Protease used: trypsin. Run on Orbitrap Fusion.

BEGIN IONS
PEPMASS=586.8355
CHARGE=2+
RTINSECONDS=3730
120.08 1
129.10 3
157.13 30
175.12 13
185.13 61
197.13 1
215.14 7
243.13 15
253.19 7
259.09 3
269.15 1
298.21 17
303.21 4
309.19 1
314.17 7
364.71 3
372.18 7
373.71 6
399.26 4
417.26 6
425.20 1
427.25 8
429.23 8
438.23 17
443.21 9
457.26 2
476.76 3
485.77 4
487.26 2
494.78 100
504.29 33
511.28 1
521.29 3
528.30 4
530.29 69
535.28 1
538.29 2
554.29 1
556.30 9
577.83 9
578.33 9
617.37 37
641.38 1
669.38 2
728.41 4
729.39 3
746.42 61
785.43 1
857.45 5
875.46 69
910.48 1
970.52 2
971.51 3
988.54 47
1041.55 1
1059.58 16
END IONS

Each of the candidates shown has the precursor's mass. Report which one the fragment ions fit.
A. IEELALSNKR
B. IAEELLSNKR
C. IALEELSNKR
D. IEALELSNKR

C - IALEELSNKR.

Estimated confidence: 99%
Fragment matches:
- a_2, 157.13
- y_1, 175.12
- b_2, 185.13
- int(LE-28), 215.14
- int(LE), 243.13
- int(EE), 259.09
- b_3, 298.21
- y_2, 303.21
- y_5^2, 309.19
- int(ALE), 314.17
- y_6-18^2, 364.71
- int(LEE), 372.18
- y_6^2, 373.71
- a_4, 399.26
- y_3, 417.26
- b_4, 427.25
- y_7-18^2, 429.23
- y_7^2, 438.23
- int(ALEE), 443.21
- y_8-18^2, 485.77
- y_4-17, 487.26
- y_8^2, 494.78
- y_4, 504.29
- y_9-18^2, 521.29
- a_5, 528.30
- y_9^2, 530.29
- b_5-18, 538.29
- b_5, 556.30
- prec-18^2, 577.83
- prec-17^2, 578.33
- y_5, 617.37
- a_6, 641.38
- b_6, 669.38
- y_6-18, 728.41
- y_6-17, 729.39
- y_6, 746.42
- y_7-18, 857.45
- y_7, 875.46
- y_8-18, 970.52
- y_8-17, 971.51
- y_8, 988.54
- y_9, 1059.58